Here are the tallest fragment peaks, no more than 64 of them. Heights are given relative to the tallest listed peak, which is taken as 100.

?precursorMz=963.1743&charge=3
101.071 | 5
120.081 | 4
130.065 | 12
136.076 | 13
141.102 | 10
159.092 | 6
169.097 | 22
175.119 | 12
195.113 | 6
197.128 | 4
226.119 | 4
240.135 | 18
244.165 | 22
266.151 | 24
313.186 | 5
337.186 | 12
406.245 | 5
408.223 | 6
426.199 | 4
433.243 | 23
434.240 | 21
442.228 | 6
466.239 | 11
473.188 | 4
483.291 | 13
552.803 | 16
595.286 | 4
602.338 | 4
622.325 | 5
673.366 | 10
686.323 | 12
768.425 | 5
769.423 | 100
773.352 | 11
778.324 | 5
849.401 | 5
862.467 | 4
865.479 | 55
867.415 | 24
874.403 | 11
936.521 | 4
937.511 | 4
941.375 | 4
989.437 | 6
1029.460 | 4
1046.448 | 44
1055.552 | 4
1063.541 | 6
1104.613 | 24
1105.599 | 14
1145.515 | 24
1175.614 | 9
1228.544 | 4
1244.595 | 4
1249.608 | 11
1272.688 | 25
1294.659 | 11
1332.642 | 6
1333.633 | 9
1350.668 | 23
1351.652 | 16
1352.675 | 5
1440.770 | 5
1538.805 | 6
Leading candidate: PASVSPQAEPVWTPPAPAPAAPPSTPAAPK
Est. probability: 90%
Formula: C133H203N33O39; Cleavages seen: 14 of 29; Protein: Reticulon-4 (RTN4, Q9NQC3); Residues: 148-177; Organism: Homo sapiens; Observed mass: 2886.501 Da; Residues whose order the peaks leave open: P1-A2, S3-S5, P6-E9, P10-V11, P15-A16, P17-A18, P19-A20, P23-T25, P26-A28, P29-K30
What each peak is: 101.071 Imm-Q | 141.102 a2 | 159.092 Imm-W | 169.097 b2 | 195.113 int PP | 197.128 int PV | 226.119 int PQ | 240.135 int APA | 244.165 y2 | 266.151 int PPA | 337.186 b4-18 | 408.223 int PAPAA | 426.199 int PQAE | 433.243 y9^2 | 434.240 int PPAPA | 442.228 b5 | 483.291 y5 | 552.803 y12^2 | 768.425 y8 | 769.423 y17^2 | 849.401 b9-18 | 865.479 y9 | 867.415 b9 | 936.521 y10 | 1063.541 b11 | 1104.613 y12 | 1249.608 b12 | 1272.688 y14 | 1332.642 b13-18 | 1333.633 b13-17 | 1350.668 b13 | 1440.770 y16

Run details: The sample comes from Homo sapiens. Sample details: material: cell line; strain: IOSE7675. Spectra were acquired by HCD fragmentation.